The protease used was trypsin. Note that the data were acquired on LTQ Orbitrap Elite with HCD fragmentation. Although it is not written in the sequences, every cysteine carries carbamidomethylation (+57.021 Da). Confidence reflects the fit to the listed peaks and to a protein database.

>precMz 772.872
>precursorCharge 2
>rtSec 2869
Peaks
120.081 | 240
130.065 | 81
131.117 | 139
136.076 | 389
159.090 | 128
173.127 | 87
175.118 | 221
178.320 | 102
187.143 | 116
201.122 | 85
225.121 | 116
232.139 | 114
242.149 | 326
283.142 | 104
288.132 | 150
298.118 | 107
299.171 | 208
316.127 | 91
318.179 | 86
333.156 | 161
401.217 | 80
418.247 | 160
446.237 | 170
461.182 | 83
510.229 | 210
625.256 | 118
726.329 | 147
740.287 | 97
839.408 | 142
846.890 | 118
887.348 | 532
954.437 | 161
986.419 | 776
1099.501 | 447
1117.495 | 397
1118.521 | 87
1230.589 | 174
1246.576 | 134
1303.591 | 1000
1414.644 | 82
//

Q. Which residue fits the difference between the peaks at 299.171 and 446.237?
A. The gap comes to 147.066. The residue that fits is phenylalanine (F), residue mass 147.068.

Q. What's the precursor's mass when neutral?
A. It comes to 1543.729 Da, via (m/z − 1.00728) × 2.

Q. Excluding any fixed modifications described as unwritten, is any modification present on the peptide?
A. No.

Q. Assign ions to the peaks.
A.
175.118: y1 +R
510.229: y4 +YGD
625.256: y5 +D
740.287: y6 +D
887.348: y7 +F
986.419: y8 +V
1099.501: y9 +I
1246.576: y10 +F
1303.591: y11 +G
242.149: b2 +IQ
299.171: b3 +G
446.237: b4 +F
225.121: b2-17
318.179: GFI internal
333.156: QGF internal
120.081: imm F
136.076: imm Y

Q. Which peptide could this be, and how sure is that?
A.
#1 IQGFIVFDDYGDR (99%)

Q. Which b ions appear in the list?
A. b2, b3 and b4.

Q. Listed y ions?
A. y1, y4, y5, y6, y7, y8, y9, y10 and y11.

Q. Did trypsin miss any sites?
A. No missed cleavages.

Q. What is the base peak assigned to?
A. m/z 1303.591 represents y11, namely the last 11 residues (GFIVFDDYGDR), charge 1+.